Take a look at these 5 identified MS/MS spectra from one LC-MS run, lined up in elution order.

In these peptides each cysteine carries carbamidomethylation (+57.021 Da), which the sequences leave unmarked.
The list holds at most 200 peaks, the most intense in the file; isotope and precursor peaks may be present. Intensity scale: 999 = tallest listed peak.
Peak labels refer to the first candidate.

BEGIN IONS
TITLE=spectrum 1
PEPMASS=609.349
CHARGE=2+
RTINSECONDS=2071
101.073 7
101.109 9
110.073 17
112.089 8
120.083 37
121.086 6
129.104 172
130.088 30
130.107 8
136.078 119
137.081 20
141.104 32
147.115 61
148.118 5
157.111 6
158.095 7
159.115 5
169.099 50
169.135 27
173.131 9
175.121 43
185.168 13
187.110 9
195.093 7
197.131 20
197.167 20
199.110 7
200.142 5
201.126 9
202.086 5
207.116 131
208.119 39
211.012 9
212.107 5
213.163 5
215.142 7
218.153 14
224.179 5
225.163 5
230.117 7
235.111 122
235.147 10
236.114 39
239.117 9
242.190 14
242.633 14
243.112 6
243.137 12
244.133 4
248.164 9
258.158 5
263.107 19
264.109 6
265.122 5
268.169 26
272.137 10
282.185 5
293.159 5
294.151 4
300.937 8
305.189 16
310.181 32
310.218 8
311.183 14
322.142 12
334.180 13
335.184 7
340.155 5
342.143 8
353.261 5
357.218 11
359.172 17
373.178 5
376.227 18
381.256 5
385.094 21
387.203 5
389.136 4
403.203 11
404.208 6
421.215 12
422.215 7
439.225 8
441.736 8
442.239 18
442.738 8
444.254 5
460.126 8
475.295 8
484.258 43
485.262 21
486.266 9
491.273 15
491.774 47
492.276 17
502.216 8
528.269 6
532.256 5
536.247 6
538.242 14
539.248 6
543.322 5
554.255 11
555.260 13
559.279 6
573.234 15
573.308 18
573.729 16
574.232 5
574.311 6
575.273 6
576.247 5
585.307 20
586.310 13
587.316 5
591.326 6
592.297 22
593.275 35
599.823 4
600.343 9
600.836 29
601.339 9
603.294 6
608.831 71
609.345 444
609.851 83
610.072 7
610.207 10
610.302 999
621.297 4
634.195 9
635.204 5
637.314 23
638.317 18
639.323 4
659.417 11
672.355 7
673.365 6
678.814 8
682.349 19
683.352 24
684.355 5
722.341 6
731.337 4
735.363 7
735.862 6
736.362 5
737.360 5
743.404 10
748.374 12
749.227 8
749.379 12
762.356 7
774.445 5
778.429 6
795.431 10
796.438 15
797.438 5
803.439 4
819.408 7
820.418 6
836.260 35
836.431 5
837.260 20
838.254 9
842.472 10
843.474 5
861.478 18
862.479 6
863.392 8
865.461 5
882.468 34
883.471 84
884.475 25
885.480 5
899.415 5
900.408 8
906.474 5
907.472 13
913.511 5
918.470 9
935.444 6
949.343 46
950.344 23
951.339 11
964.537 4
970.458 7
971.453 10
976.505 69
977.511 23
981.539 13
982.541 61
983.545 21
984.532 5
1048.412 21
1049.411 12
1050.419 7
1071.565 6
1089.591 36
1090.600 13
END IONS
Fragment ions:
* 101.109 = a1
* 129.104 = y1-H2O
* 130.088 = y1-NH3
* 130.107 = y1-H2O 13C
* 147.115 = y1
* 148.118 = y1 13C
* 200.142 = y2-H2O
* 201.126 = y2-NH3
* 218.153 = y2
* 224.179 = b2-H2O
* 225.163 = b2-NH3
* 242.190 = b2
* 305.189 = y3
* 357.218 = b3
* 376.227 = y4
* 444.254 = b4
* 475.295 = y5
* 491.774 = b10-H2O²⁺
* 492.276 = b10-H2O²⁺ 13C
* 559.279 = b5
* 600.343 = prec-H2O²⁺
* 600.836 = prec-NH3²⁺
* 601.339 = prec-NH3²⁺ 13C
* 609.345 = prec²⁺
* 609.851 = prec²⁺ 13C
* 659.417 = y7
* 743.404 = b7
* 774.445 = y8
* 842.472 = b8
* 843.474 = b8 13C
* 861.478 = y9
* 862.479 = y9 13C
* 913.511 = b9
* 976.505 = y10
* 977.511 = y10 13C
* 982.541 = b10-H2O
* 983.545 = b10-H2O 13C
* 1089.591 = y11
* 1090.600 = y11 13C
Interpretation: KIDSDALVASAK (prob. 0.90)
Backbone bonds with an ion: 10 of 11; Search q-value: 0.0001; Organism: Carnobacterium maltaromaticum
Probable co-eluting peptide: AYVSIKDEYK, charge 2, m/z 608.33; its peaks: b2 235.111, y2 310.181, b3 334.180, b4 421.215, y3 439.225, y4 554.255, y5 682.349, y6 795.431, y7 882.468, b8 906.474, y8 981.539

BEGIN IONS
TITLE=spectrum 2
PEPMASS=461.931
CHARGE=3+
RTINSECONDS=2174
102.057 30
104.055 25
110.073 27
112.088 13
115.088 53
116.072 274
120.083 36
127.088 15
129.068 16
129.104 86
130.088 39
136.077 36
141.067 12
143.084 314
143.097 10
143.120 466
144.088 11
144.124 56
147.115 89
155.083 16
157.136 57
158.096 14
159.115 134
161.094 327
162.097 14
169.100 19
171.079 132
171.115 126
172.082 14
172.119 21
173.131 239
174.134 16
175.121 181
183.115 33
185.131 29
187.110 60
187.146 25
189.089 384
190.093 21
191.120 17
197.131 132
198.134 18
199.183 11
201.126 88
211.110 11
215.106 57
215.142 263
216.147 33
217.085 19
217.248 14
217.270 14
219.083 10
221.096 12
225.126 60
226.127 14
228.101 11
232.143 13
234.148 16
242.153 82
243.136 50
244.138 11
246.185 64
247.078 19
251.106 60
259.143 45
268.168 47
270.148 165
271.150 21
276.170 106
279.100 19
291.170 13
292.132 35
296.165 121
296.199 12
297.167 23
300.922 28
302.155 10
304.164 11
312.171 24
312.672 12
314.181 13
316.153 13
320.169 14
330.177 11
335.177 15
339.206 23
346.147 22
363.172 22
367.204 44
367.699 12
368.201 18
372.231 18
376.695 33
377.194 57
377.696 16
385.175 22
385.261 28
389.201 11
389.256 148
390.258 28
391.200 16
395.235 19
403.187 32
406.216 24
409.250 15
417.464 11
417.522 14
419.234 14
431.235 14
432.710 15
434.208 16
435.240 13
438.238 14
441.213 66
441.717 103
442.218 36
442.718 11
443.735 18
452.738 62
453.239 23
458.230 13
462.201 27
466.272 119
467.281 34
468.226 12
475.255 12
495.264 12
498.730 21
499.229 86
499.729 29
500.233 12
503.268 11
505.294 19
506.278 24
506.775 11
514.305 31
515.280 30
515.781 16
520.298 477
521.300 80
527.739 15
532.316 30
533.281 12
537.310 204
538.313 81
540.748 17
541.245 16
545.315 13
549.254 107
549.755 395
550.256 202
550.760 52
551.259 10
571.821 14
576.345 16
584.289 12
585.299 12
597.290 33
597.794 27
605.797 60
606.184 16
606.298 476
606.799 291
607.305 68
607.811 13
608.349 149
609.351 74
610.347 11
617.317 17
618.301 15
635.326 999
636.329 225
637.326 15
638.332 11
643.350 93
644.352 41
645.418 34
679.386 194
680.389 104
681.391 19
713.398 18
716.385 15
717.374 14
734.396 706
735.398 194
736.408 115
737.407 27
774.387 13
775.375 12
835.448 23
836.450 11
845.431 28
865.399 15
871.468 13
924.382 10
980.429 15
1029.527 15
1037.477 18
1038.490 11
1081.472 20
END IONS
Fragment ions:
* 110.073 = Imm-H
* 129.104 = y1-H2O
* 130.088 = y1-NH3
* 143.120 = a2
* 144.124 = a2 13C
* 147.115 = y1
* 171.115 = b2
* 172.119 = b2 13C
* 234.148 = y2
* 242.153 = b3
* 431.235 = b10-H2O²⁺
* 506.278 = y11-H2O²⁺
* 506.775 = y11-H2O²⁺ 13C
* 515.280 = y11²⁺
* 515.781 = y11²⁺ 13C
* 571.821 = y12²⁺
* 576.345 = y6
* 713.398 = y7
* 871.468 = y9
Interpretation: GIALGTSAHAIGTSK (prob. 0.90)
Backbone bonds with an ion: 8 of 14; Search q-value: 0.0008; Organism: Carnobacterium maltaromaticum
Probable co-eluting peptide: ELAAAGYVK, charge 2, m/z 461.26; its peaks: b2 243.136, y2 246.185, y3 409.250, y4 466.272, y5 537.310, y6 608.349, y7 679.386

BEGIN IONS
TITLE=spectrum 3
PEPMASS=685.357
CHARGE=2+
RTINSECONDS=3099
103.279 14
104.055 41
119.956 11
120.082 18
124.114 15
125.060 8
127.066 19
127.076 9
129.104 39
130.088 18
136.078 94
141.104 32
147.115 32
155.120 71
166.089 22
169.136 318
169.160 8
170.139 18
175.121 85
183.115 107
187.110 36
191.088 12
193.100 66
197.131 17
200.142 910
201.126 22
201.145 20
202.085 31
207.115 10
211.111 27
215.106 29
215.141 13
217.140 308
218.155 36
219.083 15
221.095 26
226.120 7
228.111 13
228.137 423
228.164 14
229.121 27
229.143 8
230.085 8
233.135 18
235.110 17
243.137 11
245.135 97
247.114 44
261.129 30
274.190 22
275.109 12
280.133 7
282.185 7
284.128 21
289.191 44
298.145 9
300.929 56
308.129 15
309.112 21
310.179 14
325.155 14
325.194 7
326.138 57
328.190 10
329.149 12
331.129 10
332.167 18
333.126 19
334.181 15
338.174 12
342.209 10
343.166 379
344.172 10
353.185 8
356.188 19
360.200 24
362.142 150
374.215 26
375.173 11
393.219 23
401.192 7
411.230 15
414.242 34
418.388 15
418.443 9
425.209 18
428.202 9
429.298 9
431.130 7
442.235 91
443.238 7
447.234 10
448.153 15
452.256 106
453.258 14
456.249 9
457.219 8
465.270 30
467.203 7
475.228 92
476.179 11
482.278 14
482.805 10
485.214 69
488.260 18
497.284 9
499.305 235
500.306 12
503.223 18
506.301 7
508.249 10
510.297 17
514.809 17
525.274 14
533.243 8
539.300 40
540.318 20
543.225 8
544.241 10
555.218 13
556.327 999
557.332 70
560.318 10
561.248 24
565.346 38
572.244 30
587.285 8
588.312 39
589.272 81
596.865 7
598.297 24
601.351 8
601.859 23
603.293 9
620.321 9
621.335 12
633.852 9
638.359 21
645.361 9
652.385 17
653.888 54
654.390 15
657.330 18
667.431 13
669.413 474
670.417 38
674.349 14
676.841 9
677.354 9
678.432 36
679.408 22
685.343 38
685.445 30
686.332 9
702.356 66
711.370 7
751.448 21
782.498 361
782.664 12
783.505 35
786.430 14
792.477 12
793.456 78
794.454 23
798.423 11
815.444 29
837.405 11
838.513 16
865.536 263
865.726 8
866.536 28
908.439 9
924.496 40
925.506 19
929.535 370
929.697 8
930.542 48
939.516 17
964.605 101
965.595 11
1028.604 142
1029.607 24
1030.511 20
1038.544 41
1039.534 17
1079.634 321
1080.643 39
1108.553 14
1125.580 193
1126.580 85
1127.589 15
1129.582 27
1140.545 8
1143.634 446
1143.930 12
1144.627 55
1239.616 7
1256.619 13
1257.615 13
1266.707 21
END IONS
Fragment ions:
* 104.055 = Imm-M
* 129.104 = y1-H2O
* 130.088 = y1-NH3
* 136.078 = Imm-Y
* 147.115 = y1
* 200.142 = y2-H2O
* 201.126 = y2-NH3
* 201.145 = y2-H2O 13C
* 217.140 = a2
* 218.155 = y2
* 245.135 = b2
* 289.191 = y3
* 332.167 = b3
* 428.202 = b4-H2O
* 452.256 = y4
* 453.258 = y4 13C
* 565.346 = y5
* 676.841 = prec-NH3²⁺
* 678.432 = y6
* 793.456 = y7
* 794.454 = y7 13C
* 924.496 = y8
* 925.506 = y8 13C
* 1038.544 = y9
* 1108.553 = y10-NH3
* 1125.580 = y10
* 1126.580 = y10 13C
* 1127.589 = y10 13C2
* 1256.619 = y11
* 1257.615 = y11 13C
Interpretation: LMSNMDLIYAAK (prob. 0.90)
Backbone bonds with an ion: 11 of 11; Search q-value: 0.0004; Organism: Carnobacterium maltaromaticum
Probable co-eluting peptide: NIDVM[Oxidation]LLGPQVR, charge 2, m/z 685.89; its peaks: y1 175.121, b2 228.137, y2 274.190, b3 343.166, b4 442.235, y4 499.305, y5 556.327, b5 589.272, y6 669.413, b6 702.356, y7 782.498, b7 815.444, y8 929.535, y9 1028.604, y10 1143.634

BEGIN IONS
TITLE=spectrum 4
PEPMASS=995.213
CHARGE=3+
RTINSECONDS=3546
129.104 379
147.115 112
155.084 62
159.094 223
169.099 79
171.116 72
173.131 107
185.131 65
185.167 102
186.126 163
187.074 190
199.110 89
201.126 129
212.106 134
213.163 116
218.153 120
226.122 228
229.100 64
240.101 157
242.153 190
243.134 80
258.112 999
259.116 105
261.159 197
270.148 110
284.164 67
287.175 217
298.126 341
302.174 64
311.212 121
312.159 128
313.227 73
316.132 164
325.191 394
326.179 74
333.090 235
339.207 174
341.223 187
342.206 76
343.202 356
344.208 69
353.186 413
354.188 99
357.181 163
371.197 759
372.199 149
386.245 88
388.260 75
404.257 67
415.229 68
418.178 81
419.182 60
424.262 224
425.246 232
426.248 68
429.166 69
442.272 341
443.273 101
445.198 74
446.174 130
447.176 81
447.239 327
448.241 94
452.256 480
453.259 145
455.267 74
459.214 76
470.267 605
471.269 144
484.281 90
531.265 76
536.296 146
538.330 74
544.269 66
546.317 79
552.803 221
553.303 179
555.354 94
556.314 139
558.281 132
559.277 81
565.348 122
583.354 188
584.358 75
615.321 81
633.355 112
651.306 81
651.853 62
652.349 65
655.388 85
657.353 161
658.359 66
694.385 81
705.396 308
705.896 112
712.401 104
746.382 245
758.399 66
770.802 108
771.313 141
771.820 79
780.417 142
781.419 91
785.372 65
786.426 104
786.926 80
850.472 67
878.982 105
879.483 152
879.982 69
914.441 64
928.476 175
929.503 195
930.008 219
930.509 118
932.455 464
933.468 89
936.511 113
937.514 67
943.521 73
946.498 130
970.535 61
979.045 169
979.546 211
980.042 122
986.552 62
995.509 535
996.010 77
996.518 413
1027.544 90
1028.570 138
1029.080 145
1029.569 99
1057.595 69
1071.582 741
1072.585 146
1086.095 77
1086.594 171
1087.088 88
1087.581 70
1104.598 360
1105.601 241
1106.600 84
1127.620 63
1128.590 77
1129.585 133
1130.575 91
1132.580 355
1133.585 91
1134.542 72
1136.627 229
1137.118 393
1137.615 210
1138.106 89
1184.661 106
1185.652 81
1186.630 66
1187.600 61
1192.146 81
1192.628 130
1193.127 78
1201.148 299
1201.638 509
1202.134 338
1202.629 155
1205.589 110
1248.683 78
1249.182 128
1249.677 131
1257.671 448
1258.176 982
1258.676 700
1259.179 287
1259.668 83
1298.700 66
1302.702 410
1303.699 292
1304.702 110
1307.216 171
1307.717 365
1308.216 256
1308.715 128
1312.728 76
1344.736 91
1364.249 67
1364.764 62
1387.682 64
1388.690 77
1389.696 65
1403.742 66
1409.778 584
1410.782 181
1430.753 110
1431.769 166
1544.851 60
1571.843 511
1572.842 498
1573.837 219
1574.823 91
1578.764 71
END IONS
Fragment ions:
* 129.104 = y1-H2O
* 147.115 = y1
* 159.094 = Imm-W
* 187.074 = b2
* 226.122 = internal PAG
* 240.101 = b3-H2O
* 242.153 = internal GAL
* 258.112 = b3
* 259.116 = b3 13C
* 261.159 = y2
* 270.148 = internal PAT
* 287.175 = internal TGK
* 325.191 = internal PAGV
* 341.223 = internal GALV
* 342.206 = internal VLE
* 343.202 = a4
* 344.208 = a4 13C
* 353.186 = b4-H2O
* 354.188 = b4-H2O 13C
* 371.197 = b4
* 372.199 = b4 13C
* 386.245 = internal VTGK
* 442.272 = a5
* 443.273 = a5 13C
* 445.198 = internal ETDV
* 447.239 = y3
* 448.241 = y3 13C
* 452.256 = b5-H2O
* 453.259 = b5-H2O 13C
* 459.214 = internal LETD
* 470.267 = b5
* 471.269 = b5 13C
* 552.803 = y10²⁺
* 553.303 = y10²⁺ 13C
* 555.354 = a6
* 565.348 = b6-H2O
* 583.354 = b6
* 584.358 = b6 13C
* 651.853 = y12²⁺
* 652.349 = y12²⁺ 13C
* 694.385 = b7-H2O
* 712.401 = b7
* 780.417 = y6
* 781.419 = y6 13C
* 786.426 = y15²⁺
* 786.926 = y15²⁺ 13C
* 850.472 = y16²⁺
* 878.982 = y17²⁺
* 879.483 = y7
* 928.476 = b9
* 929.503 = y18²⁺
* 930.008 = y18²⁺ 13C
* 930.509 = y18²⁺ 13C2
* 936.511 = y8
* 937.514 = y8 13C
* 970.535 = y19-NH3²⁺
* 979.045 = y19²⁺
* 979.546 = y19²⁺ 13C
* 980.042 = y19²⁺ 13C2
* 1027.544 = b10
* 1028.570 = y20²⁺
* 1029.080 = y20²⁺ 13C
* 1086.095 = y21²⁺
* 1086.594 = y10-H2O
* 1104.598 = y10
* 1105.601 = y10 13C
* 1106.600 = y10 13C2
* 1127.620 = y22-H2O²⁺
* 1136.627 = y22²⁺
* 1192.628 = y23-NH3²⁺
* 1193.127 = y23-NH3²⁺ 13C
* 1201.148 = y23²⁺
* 1248.683 = y24-H2O²⁺
* 1249.182 = y24-H2O²⁺ 13C
* 1249.677 = y24-H2O²⁺ 13C2
* 1257.671 = y24²⁺
* 1258.176 = y24²⁺ 13C
* 1258.676 = y24²⁺ 13C2
* 1259.179 = y24²⁺ 13C3
* 1298.700 = y25-NH3²⁺
* 1302.702 = y12
* 1303.699 = y12 13C
* 1304.702 = y12 13C2
* 1307.216 = y25²⁺
* 1307.717 = y25²⁺ 13C
* 1308.216 = y25²⁺ 13C2
* 1308.715 = y25²⁺ 13C3
* 1403.742 = y13
* 1571.843 = y15
* 1572.842 = y15 13C
* 1573.837 = y15 13C2
Interpretation: EGALVLETDVVTGKPATPTPAGVFSVWNK (prob. 0.99)
Backbone bonds with an ion: 22 of 28; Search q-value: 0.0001; Organism: Carnobacterium maltaromaticum

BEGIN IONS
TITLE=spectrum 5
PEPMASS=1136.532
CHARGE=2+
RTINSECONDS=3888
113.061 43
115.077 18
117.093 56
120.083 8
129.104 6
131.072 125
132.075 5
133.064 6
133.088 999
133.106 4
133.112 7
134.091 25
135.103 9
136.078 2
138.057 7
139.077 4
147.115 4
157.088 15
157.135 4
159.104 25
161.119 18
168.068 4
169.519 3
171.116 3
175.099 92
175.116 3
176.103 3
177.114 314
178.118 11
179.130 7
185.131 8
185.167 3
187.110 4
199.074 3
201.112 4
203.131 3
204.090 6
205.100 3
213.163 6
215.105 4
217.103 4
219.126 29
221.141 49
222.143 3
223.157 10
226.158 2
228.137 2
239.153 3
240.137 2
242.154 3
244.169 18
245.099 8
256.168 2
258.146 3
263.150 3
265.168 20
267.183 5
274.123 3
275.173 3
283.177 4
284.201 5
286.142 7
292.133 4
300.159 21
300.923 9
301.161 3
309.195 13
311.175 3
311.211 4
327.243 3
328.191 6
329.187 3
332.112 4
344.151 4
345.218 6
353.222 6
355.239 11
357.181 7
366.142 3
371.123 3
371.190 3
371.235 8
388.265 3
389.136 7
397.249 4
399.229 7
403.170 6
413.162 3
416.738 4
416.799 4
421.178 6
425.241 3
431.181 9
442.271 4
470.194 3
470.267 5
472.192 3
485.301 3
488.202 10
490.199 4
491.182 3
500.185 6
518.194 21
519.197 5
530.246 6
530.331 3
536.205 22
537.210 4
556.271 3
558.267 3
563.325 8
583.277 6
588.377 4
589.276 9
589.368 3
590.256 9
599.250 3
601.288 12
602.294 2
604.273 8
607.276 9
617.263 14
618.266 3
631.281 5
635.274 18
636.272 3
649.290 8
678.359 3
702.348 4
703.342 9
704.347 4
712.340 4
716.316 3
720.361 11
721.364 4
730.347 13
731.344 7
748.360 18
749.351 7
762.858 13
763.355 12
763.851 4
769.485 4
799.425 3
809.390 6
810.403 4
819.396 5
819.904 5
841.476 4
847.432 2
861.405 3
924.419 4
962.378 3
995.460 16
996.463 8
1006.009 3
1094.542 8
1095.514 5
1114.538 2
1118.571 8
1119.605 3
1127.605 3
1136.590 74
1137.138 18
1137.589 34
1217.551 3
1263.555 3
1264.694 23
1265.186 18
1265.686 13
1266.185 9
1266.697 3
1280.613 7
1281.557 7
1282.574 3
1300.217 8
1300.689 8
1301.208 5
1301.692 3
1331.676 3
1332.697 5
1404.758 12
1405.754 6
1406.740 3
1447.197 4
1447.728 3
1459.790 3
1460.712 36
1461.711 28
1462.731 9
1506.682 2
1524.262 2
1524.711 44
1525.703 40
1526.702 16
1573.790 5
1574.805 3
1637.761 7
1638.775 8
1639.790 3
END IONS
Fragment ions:
* 120.083 = Imm-F
* 129.104 = y1-H2O
* 147.115 = y1
* 205.100 = b2
* 226.158 = y2-H2O
* 244.169 = y2
* 274.123 = b3-H2O
* 292.133 = b3
* 328.191 = y3-NH3
* 345.218 = y3
* 399.229 = y4-NH3
* 403.170 = b4-H2O
* 421.178 = b4
* 518.194 = b5-H2O
* 519.197 = b5-H2O 13C
* 536.205 = b5
* 537.210 = b5 13C
* 563.325 = y5
* 607.276 = a6
* 617.263 = b6-H2O
* 618.266 = b6-H2O 13C
* 635.274 = b6
* 636.272 = b6 13C
* 678.359 = y6
* 720.361 = a7
* 721.364 = a7 13C
* 730.347 = b7-H2O
* 748.360 = b7
* 762.858 = y13²⁺
* 763.355 = y13²⁺ 13C
* 763.851 = y13²⁺ 13C2
* 809.390 = y7
* 819.396 = y14²⁺
* 819.904 = y14²⁺ 13C
* 924.419 = y8
* 995.460 = y9
* 996.463 = y9 13C
* 1094.542 = y10
* 1114.538 = b10-CH4SO
* 1280.613 = y11
* 1460.712 = y13-CH4SO
* 1461.711 = y13-CH4SO 13C
* 1506.682 = y13-H2O
* 1524.711 = y13
* 1525.703 = y13 13C
* 1526.702 = y13 13C2
* 1573.790 = y14-CH4SO
* 1574.805 = y14-CH4SO 13C
Interpretation: FGSEDVLPM[Oxidation]WVADMDFATPK (prob. 0.85) / anything else (prob. 0.15)
Backbone bonds with an ion: 16 of 19; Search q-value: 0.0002; Organism: Carnobacterium maltaromaticum

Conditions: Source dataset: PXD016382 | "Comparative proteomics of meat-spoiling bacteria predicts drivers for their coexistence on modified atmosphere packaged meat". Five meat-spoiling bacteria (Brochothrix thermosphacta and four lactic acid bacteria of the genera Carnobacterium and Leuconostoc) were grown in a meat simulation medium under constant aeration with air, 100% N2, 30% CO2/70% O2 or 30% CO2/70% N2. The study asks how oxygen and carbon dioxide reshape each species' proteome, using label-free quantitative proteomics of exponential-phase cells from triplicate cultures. Sample conditions: material: bacterial cells; medium: meat simulation medium; time: exponential growth phase. Digest: trypsin. Run on Q Exactive HF-X, fragmented with HCD.